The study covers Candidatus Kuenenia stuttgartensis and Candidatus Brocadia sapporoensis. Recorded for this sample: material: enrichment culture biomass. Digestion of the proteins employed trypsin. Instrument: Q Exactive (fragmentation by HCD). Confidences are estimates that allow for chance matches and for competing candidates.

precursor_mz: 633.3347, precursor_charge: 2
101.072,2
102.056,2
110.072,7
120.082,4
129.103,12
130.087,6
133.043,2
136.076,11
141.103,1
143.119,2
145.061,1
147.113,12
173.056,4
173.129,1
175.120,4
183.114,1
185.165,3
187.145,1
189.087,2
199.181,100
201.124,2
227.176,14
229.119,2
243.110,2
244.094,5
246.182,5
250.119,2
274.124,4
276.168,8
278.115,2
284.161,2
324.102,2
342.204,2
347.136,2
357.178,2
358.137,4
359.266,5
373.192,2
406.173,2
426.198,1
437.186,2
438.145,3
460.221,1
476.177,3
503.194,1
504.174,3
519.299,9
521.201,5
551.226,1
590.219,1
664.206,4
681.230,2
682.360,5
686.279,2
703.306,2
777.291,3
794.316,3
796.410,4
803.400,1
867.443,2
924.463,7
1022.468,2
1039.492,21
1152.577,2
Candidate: LIDGANYC[Carbamidomethyl]LVK
Estimated confidence: 0.99
Calculated monoisotopic mass: 1264.6486 Da | Share of listed intensity explained: 78% | Bond coverage: 10 of 10 | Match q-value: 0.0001 | Source protein: S-layer protein (KsCSTR_09970, A0A6G7GLF5) | Taxon: Kuenenia stuttgartiensis | Residues whose order the peaks leave open: none
Matched peaks: y1-H2O = 129.103, y1-NH3 = 130.087, immonium C(cam) = 133.043, immonium Y = 136.076, internal-DG-CO = 145.061, y1 = 147.113, internal-DG = 173.056, a2 = 199.181, internal-ID-CO = 201.124, b2 = 227.176, internal-ID = 229.119, internal-GAN = 243.110, internal-DGA = 244.094, y2 = 246.182, internal-NY-CO = 250.119, internal-C[Carbamidomethyl]L = 274.124, internal-NY = 278.115, internal-YC[Carbamidomethyl] = 324.102, b3 = 342.204, internal-IDGA = 357.178, internal-DGAN = 358.137, y3 = 359.266, internal-C[Carbamidomethyl]LV = 373.192, internal-GANY = 406.173, internal-YC[Carbamidomethyl]L = 437.186, internal-NYC[Carbamidomethyl] = 438.145, y4 = 519.299, internal-NYC[Carbamidomethyl]L = 551.226, y5 = 682.360, y6 = 796.410, y7 = 867.443, y8 = 924.463, y9-NH3 = 1022.468, y9 = 1039.492, y10 = 1152.577